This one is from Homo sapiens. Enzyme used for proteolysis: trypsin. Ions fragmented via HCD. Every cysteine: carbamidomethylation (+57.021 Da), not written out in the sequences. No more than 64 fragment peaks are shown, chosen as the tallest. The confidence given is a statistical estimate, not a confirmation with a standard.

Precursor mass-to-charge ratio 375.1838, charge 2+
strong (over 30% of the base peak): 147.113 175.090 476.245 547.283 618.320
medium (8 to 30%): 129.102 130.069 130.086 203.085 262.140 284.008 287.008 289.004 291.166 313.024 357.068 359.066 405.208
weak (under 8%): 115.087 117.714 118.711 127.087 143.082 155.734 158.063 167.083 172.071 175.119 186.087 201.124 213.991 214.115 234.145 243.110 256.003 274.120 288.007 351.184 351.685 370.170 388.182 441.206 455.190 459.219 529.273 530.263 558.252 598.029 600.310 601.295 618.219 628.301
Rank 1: MAAANGSK, probability 99%
PTMs: none | Chemical formula: C29H52N10O11S | Theoretical neutral mass: 748.3538 Da | Error: -1.0 ppm | Intensity explained: 70% | Cleavages seen: 7 of 7 | Protein match: Poly(rC)-binding protein 4 (PCBP4, P57723) | Residues: 386-393 | Organism: Homo sapiens | Neutral mass: 748.353 Da
Ions assigned: [(547.28, "y6"), (618.32, "y7"), (175.09, "a2"), (476.25, "y5"), (147.11, "y1"), (203.09, "b2"), (405.21, "y4"), (129.10, "y1-18"), (291.17, "y3"), (130.09, "y1-17"), (234.15, "y2"), (388.18, "y4-17"), (601.30, "y7-17"), (600.31, "y7-18"), (274.12, "b3"), (529.27, "y6-18"), (143.08, "int AA"), (459.22, "y5-17"), (115.09, "int AA-28"), (172.07, "int NG"), (186.09, "int AN"), (243.11, "int ANG")]